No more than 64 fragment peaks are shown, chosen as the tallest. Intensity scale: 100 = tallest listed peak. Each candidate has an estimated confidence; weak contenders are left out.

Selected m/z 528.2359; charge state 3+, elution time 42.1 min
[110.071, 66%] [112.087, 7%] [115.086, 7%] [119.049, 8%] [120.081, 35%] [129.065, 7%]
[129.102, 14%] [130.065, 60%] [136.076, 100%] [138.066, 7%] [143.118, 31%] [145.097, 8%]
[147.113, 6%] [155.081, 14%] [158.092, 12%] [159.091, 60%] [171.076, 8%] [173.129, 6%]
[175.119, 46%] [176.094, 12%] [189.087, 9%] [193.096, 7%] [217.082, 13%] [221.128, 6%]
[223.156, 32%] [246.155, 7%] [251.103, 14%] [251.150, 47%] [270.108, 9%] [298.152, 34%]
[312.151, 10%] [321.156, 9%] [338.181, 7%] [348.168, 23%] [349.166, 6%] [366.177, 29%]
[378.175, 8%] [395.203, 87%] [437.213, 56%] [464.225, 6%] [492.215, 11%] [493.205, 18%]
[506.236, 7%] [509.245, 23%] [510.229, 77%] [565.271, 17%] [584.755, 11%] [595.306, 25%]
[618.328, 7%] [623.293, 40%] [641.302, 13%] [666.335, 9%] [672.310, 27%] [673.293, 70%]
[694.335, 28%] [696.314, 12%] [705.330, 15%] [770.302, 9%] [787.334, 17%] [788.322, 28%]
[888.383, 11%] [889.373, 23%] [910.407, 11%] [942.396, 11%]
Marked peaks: 136.076 = Y immonium; 395.203 = y3; 510.229 = y4; 673.293 = y5; 110.071 = H immonium; 159.091 = W immonium; 437.213 = b4; 251.150 = b2; 175.119 = y1; 623.293 = b5; 223.156 = a2; 366.177 = b3; 694.335 = b6; 788.322 = y6; 889.373 = y7; 348.168 = b3-H2O; 493.205 = y4-NH3; 217.082 = internal TD; 158.092 = y1-NH3; 942.396 = y8-H2O; 910.407 = b8; 312.151 = b5++; 321.156 = y2-NH3; 189.087 = internal TD-CO; 770.302 = y6-H2O; 666.335 = a6; 378.175 = y3-NH3; 338.181 = y2; 112.087 = R-NH3 immonium
Best candidate: HLDAWATDYN[Deamidated]GYR
Match confidence: 99%
Alternative assignments: none found
Mods: deamidation on N10 | Theoretical neutral mass: 1581.6848 Da | Mass error: +0.7 ppm | Intensity explained: 65% | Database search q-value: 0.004 | Protein: Jacalin-type lectin domain-containing protein (ASPBRDRAFT_59581, A0A1L9U538) | Location: 31-43 | Species: Aspergillus brasiliensis | Precursor neutral mass: 1581.686 Da

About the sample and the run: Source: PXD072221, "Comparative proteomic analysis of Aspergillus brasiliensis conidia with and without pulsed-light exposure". Source organism: Aspergillus brasiliensis CBS 101740. Sample conditions: strain: CBS 101740; material: conidia; treatment: pulsed light; dose: 1.24 J/cm2. The sample was digested using trypsin. These spectra were measured on Q Exactive HF.